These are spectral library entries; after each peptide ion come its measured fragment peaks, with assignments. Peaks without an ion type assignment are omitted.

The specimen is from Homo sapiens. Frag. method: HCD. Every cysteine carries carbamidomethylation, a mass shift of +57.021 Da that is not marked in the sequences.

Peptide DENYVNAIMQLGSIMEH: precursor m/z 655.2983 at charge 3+
mass=110.072, height=37.5 imm(H)
mass=136.076, height=19.7 imm(Y)
mass=156.077, height=100.0 y1
mass=185.128, height=6.6 internal AI
mass=186.088, height=10.0 internal NA
mass=201.123, height=8.4 internal SI
mass=214.118, height=9.6 internal VN
mass=217.082, height=41.3 a2
mass=217.137, height=7.8 internal IM-CO
mass=240.134, height=20.8 internal LGS-H2O
mass=245.077, height=36.5 b2
mass=245.131, height=7.6 internal IM
mass=250.119, height=16.9 internal NY-CO
mass=258.144, height=7.8 internal LGS
mass=260.106, height=44.3 internal MQ
mass=267.109, height=41.0 y2-H2O
mass=278.113, height=8.2 internal NY
mass=285.119, height=29.0 y2
mass=285.155, height=14.3 internal VNA
mass=299.171, height=23.2 internal NAI
mass=341.109, height=7.4 b3-H2O
mass=359.119, height=33.4 b3
mass=373.190, height=7.4 internal IMQ
mass=377.182, height=10.1 internal NYV
mass=416.159, height=43.6 y3
mass=448.718, height=11.0 y8-H2O 2+
mass=494.187, height=12.2 a4
mass=522.183, height=30.3 b4
mass=529.243, height=14.2 y4
mass=616.275, height=16.7 y5
mass=621.248, height=11.1 b5
mass=673.298, height=92.8 y6
mass=735.294, height=6.5 b6
mass=768.371, height=7.4 y7-H2O
mass=786.381, height=32.2 y7
mass=789.300, height=18.6 b7-NH3
mass=806.330, height=34.4 b7
mass=897.415, height=18.0 y8-NH3
mass=902.390, height=12.3 b8-NH3
mass=919.412, height=11.0 b8
mass=1045.477, height=12.2 y9
Estimated probability: 99%

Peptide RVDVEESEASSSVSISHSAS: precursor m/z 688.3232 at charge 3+
mass=102.055, height=44.4 imm(E)
mass=106.050, height=23.5 y1
mass=110.072, height=45.0 imm(H)
mass=159.076, height=15.3 y2-H2O
mass=159.113, height=6.2 internal SV-CO
mass=187.107, height=10.6 internal SV
mass=199.071, height=27.6 internal ES-H2O
mass=201.123, height=13.5 internal SI
mass=217.082, height=19.3 internal ES
mass=225.098, height=28.2 internal SH
mass=383.166, height=10.9 y4-H2O
mass=399.194, height=29.0 b7-H2O 2+
mass=401.179, height=22.9 y4
mass=463.714, height=50.9 b8-H2O 2+
mass=470.270, height=24.3 b4
mass=472.721, height=27.2 b8 2+
mass=488.210, height=37.1 y5
mass=508.238, height=47.0 b9 2+
mass=542.750, height=18.8 b10-H2O 2+
mass=551.755, height=29.7 b10 2+
mass=583.282, height=13.3 y6-H2O
mass=599.315, height=36.0 b5
mass=601.294, height=15.1 y6
mass=629.782, height=6.3 b12-H2O 2+
mass=670.310, height=14.5 y7-H2O
mass=728.356, height=66.7 b6
mass=769.375, height=10.3 y8-H2O
mass=787.394, height=25.7 y8
mass=797.379, height=29.4 b7-H2O
mass=815.392, height=28.6 b7
mass=874.430, height=25.8 y9
mass=926.420, height=14.8 b8-H2O
mass=935.427, height=10.9 b18-NH3 2+
mass=943.926, height=13.7 b18 2+
mass=944.433, height=100.0 b8
mass=961.445, height=17.0 y10
mass=970.446, height=11.3 b19-H2O 2+
mass=1015.469, height=39.7 b9
mass=1048.477, height=15.6 y11
mass=1084.485, height=13.1 b10-H2O
mass=1102.490, height=12.4 b10
mass=1258.550, height=23.9 b12-H2O
Estimated probability: 99%

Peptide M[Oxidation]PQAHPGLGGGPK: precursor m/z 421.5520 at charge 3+
mass=110.073, height=53.3 imm(H)
mass=127.089, height=9.7 internal PG-CO
mass=129.105, height=26.5 y1-H2O
mass=130.089, height=6.5 y1-NH3
mass=147.115, height=18.2 y1
mass=155.084, height=27.5 internal PG
mass=181.112, height=6.0 internal AH-CO
mass=209.106, height=20.8 internal AH
mass=226.122, height=10.5 internal PQ
mass=226.159, height=10.9 y2-H2O
mass=235.122, height=19.4 internal HP
mass=244.170, height=34.6 y2
mass=297.160, height=7.2 internal PQA
mass=301.191, height=9.8 y3
mass=341.702, height=34.6 y8 2+
mass=355.150, height=4.9 b3-H2O
mass=358.215, height=9.9 y4
mass=380.199, height=10.0 b4-CH4SO
mass=415.237, height=59.8 y5
mass=434.222, height=20.7 internal PQAH
mass=439.235, height=7.8 internal PGLGGG
mass=501.271, height=6.8 y11-NH3 2+
mass=517.260, height=72.1 b5-CH4SO
mass=528.323, height=29.0 y6
mass=558.311, height=19.2 y12 2+
mass=581.262, height=7.6 b5
mass=585.346, height=94.2 y7
mass=682.400, height=100.0 y8
mass=819.460, height=8.7 y9
Estimated probability: 99%

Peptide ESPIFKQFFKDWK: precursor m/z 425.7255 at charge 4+
mass=101.071, height=4.2 imm(Q)
mass=102.055, height=7.3 a1
mass=120.080, height=59.0 imm(F)
mass=129.102, height=100.0 y1-H2O
mass=130.086, height=12.3 y1-NH3
mass=147.112, height=18.7 y1
mass=159.091, height=13.5 imm(W)
mass=189.087, height=3.8 a2
mass=199.070, height=19.3 b2-H2O
mass=296.122, height=9.1 b3-H2O
mass=315.181, height=4.0 y2-H2O
mass=316.162, height=11.3 y2-NH3
mass=333.190, height=71.4 y2
mass=358.210, height=3.6 internal PIF
mass=371.706, height=13.0 y11 4+
mass=371.957, height=12.2 y11 4+ isotope
mass=391.197, height=4.3 internal FKD
mass=404.225, height=7.6 internal FKQ
mass=448.215, height=9.3 y3
mass=462.918, height=3.9 y10 3+
mass=463.253, height=4.0 y10 3+ isotope
mass=486.304, height=2.3 internal PIFK
mass=490.750, height=5.2 y7-H2O 2+
mass=491.245, height=7.0 y7-NH3 2+
mass=495.273, height=14.1 y11 3+
mass=538.263, height=6.4 internal FFKD
mass=551.295, height=5.4 internal FKQF
mass=558.299, height=2.3 y4-H2O
mass=563.802, height=11.7 y8 2+
mass=576.312, height=24.1 y4
mass=628.824, height=2.3 y9-NH3 2+
mass=637.337, height=20.1 y9 2+
mass=693.880, height=6.9 y10 2+
mass=694.375, height=8.3 y10 2+ isotope
mass=723.376, height=8.3 y5
mass=870.442, height=8.6 y6
mass=981.473, height=9.1 y7-NH3
mass=998.509, height=10.2 y7
Estimated probability: 99%